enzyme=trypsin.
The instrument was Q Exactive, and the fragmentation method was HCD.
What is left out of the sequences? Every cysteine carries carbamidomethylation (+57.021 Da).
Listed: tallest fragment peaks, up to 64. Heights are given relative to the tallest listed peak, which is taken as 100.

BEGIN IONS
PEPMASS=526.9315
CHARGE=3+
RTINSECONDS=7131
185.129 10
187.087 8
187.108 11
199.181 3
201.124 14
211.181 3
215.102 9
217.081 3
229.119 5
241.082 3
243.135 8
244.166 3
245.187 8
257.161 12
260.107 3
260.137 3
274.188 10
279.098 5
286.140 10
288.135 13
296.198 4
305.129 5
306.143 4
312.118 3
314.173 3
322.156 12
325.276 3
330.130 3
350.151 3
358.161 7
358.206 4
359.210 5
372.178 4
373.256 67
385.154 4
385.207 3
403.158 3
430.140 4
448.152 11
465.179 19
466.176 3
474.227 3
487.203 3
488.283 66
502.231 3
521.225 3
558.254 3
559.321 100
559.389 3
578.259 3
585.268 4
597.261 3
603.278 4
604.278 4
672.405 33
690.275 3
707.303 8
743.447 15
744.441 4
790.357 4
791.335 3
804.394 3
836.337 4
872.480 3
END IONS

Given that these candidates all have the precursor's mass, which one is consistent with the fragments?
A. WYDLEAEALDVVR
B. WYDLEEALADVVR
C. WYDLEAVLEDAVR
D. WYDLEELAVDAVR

Option: B; peptide: WYDLEEALADVVR. Ion types: b and y; matched: 9 for A, 12 for B, 6 for C and 9 for D.

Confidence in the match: secure
Ion assignments: y2 274.188; y3 373.256; y4 488.283; y5 559.321; y6 672.405; y7 743.447; y8 872.480; b2 350.151; b3 465.179; b4 578.259; b5 707.303; b6 836.337; y2-NH3 257.161; a2 322.156; internal AL 185.129; internal DV-CO 187.108; internal DL-CO 201.124; internal DV 215.102; internal DL 229.119; internal LE 243.135; internal YD 279.098; internal ADV 286.140; internal EEA-H2O 312.118; internal EAL 314.173; internal EEA 330.130; internal DLE 358.161; internal LEE 372.178; internal EALA 385.207; internal DLEE 487.203; internal YDLE 521.225